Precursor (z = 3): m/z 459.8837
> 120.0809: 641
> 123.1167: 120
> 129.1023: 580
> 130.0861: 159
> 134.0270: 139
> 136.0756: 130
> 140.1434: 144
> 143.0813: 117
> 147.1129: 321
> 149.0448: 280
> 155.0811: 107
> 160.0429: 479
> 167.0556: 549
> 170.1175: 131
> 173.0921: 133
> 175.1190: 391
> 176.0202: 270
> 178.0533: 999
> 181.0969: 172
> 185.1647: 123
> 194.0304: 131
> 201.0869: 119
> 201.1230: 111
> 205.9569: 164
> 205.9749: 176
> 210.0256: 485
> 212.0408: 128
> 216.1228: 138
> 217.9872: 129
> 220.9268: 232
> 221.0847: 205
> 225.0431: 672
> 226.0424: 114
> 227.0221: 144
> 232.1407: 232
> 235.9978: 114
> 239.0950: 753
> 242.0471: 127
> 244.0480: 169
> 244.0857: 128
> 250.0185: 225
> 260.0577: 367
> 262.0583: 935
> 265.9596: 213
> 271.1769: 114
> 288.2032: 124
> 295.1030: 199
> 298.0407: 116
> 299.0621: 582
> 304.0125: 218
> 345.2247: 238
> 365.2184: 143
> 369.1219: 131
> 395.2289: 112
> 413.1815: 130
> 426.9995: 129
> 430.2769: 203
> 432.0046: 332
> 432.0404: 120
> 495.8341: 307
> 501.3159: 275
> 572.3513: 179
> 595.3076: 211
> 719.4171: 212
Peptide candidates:
* SEEEMAAEAAALR 90%
PTMs: none; Molecular formula: C55H92N16O23S; Calculated monoisotopic mass: 1376.6242 Da; Source protein: Bis(5'-adenosyl)-triphosphatase (FHIT, P49789); Residues: 131-143; Precursor neutral mass: 1376.629 Da; Order not shown by the fragments: S1-E8
Fragment annotation:
175.1190  y1
501.3159  y5
430.2769  y4
288.2032  y2
271.1769  y2-17

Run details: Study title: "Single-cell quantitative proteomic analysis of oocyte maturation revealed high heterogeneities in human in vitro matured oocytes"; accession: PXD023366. The sample was prepared from Homo sapiens. Single oocytes lysed in RapiGest, reduced with DTT, alkylated with iodoacetamide, digested with trypsin, desalted on StageTips; label-free LC-MS/MS on a Q Exactive HF. Sample conditions: material: oocyte (single cell); time: germinal vesicle stage; treatment: none (immature). Digestion was done with trypsin. Acquired on Q Exactive HF with HCD.